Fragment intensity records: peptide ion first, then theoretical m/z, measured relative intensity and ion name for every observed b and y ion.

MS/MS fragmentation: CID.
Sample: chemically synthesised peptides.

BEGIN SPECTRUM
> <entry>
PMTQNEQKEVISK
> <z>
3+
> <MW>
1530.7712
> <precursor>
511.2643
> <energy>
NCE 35
Mass	height	annotation
229.101	10	b2
234.145	8	y2
330.148	2	b3
347.229	4	y3
352.221	1	y6²⁺
416.250	9	y7²⁺
446.297	7	y4
458.207	3	b4
479.227	2	b8²⁺
537.793	6	y9²⁺
543.748	6	b9²⁺
572.250	3	b5
575.340	11	y5
593.282	6	b10²⁺
601.822	7	y10²⁺
649.824	2	b11²⁺
652.346	100	y11²⁺
693.340	4	b12²⁺
701.292	9	b6
703.435	7	y6
717.867	75	y12²⁺
829.351	3	b7
831.493	3	y7
957.446	2	b8
1074.579	2	y9
END SPECTRUM

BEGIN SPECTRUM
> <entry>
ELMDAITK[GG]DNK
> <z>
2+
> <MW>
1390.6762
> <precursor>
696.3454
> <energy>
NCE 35
Mass	height	annotation
243.134	6	b2
261.156	12	y2
360.188	1	y5²⁺
374.174	2	b3
376.183	12	y3
452.248	1	y7²⁺
489.201	4	b4
509.762	4	y8²⁺
560.238	13	b5
566.271	3	b9²⁺
575.282	27	y9²⁺
618.321	25	y4
623.293	1	b10²⁺
631.824	8	y10²⁺
673.323	20	b6
719.368	100	y5
774.370	6	b7
832.452	43	y6
903.489	26	y7
1016.508	9	b8
1018.516	23	y8
1131.535	12	b9
1149.557	14	y9
1245.578	4	b10
END SPECTRUM

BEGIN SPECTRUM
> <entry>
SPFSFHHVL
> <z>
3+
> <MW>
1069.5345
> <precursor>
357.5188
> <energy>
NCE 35
Mass	height	annotation
132.102	10	y1
185.092	11	b2
231.170	6	y2
253.148	2	y4²⁺
326.682	3	y5²⁺
332.160	1	b3
368.229	3	y3
370.198	6	y6²⁺
419.193	2	b4
420.693	10	b7²⁺
443.732	80	y7²⁺
470.227	37	b8²⁺
492.259	100	y8²⁺
505.288	3	y4
566.261	1	b5
739.389	1	y6
END SPECTRUM